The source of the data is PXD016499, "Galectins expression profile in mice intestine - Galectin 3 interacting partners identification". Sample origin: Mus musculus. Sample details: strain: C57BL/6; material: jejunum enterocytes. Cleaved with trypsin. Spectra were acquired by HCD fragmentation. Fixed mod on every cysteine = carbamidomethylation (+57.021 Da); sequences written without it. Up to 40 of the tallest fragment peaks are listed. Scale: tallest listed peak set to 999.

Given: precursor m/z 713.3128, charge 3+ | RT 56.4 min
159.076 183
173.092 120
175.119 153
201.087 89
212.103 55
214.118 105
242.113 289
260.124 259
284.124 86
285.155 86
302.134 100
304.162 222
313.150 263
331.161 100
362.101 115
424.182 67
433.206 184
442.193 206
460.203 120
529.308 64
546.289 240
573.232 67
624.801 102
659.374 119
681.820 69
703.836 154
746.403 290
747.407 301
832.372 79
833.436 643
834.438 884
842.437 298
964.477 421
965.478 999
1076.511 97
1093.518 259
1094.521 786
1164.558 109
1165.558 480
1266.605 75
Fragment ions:
175.119 y(1)
304.162 y(2)
529.308 y(4)
842.437 y(7)
832.372 y(14)(2+)
362.101 b(3)
Proposed peptides:
1) DDMIFEDCGNVPSEPKER: 90%
Modified residues: only the fixed ones
Elemental formula: C88H136N24O34S2
Calculated mass: 2136.9092 Da
Precursor mass error: +3.4 ppm
Intensity explained: 10%
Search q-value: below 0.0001
Source protein: Sodium/potassium-transporting ATPase subunit beta-1 (Atp1b1, P14094)
Position in protein: 119-136
Precursor neutral mass: 2136.917 Da
Probable second peptide in the scan: TGTAEMSSILEER (2+, m/z 712.34): b(2) 159.076, b(3) 260.124, b(4) 331.161, y(3) 433.206, b(5) 460.203, y(4) 546.289, y(5) 659.374, y(6) 746.403, y(7) 833.436, y(8) 964.477, y(9) 1093.518, y(10) 1164.558